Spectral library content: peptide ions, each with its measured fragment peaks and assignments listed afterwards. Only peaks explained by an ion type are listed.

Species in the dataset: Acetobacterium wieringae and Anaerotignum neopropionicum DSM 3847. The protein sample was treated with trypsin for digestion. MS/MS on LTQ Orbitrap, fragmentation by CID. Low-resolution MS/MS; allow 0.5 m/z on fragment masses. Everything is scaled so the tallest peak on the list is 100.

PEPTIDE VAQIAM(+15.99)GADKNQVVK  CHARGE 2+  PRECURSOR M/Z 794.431
587.3	17	y(5)+
588.8	19	y(11)++
613.3	20	b(6)-NH3+
630.3	13	b(6)+
645.4	14	y(12)++
715.5	100	y(6)+
716.5	18	y(6)+ M+1
785.6	38	prec-H2O++
812.4	13	y(7)-H2O+
830.5	19	y(7)+
873.3	43	b(9)+
874.4	15	b(9)+ M+1
901.6	13	y(8)+
958.5	57	y(9)+
959.5	11	y(9)+ M+1
1105.6	24	y(10)+
1176.6	50	y(11)+
1177.5	13	y(11)+ M+1
1243.4	16	b(12)+
1342.5	32	b(13)+
1441.6	18	b(14)+
Estimated confidence: firm, 99%

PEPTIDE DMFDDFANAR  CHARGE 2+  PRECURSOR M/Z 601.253
219.1	33	a(2)+
247.0	35	b(2)+
360.5	32	y(3)+
413.2	35	y(4)-H2O+
431.5	63	y(4)+
509.1	28	b(4)+
543.7	53	y(9)++
753.5	23	b(6)-H2O+
808.5	62	y(7)+
955.6	100	y(8)+
Estimated confidence: firm, 99%

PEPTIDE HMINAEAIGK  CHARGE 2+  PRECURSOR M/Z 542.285
204.1	8	y(2)+
241.1	3	a(2)+
269.2	40	b(2)+
317.3	7	y(3)+
364.3	18	b(3)-H2O+
382.2	6	b(3)+
388.3	11	y(4)+
533.3	19	prec-H2O++
685.4	3	y(7)-NH3+
696.4	21	b(6)+
702.4	28	y(7)+
703.5	5	y(7)+ M+1
767.4	22	b(7)+
768.4	4	b(7)+ M+1
815.4	100	y(8)+
816.5	26	y(8)+ M+1
862.5	3	b(8)-H2O+
863.4	3	b(8)-NH3+
880.4	25	b(8)+
881.5	6	b(8)+ M+1
937.3	7	b(9)+
938.3	4	b(9)+ M+1
946.5	42	y(9)+
947.5	11	y(9)+ M+1
Estimated confidence: firm, 99%

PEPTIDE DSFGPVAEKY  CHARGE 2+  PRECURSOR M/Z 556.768
175.1	10	a(2)+
182.1	21	y(1)+
310.3	70	y(2)+
332.0	20	b(3)-H2O+
407.2	23	b(4)+
439.3	17	y(3)+
455.7	92	y(8)++
499.5	10	y(9)++
510.3	47	y(4)+
547.8	44	prec-H2O++
603.4	21	b(6)+
674.2	18	b(7)+
706.4	39	y(6)+
763.3	86	y(7)+
785.4	50	b(8)-H2O+
803.4	100	b(8)+
910.6	28	y(8)+
913.3	11	b(9)-H2O+
Estimated confidence: firm, 99%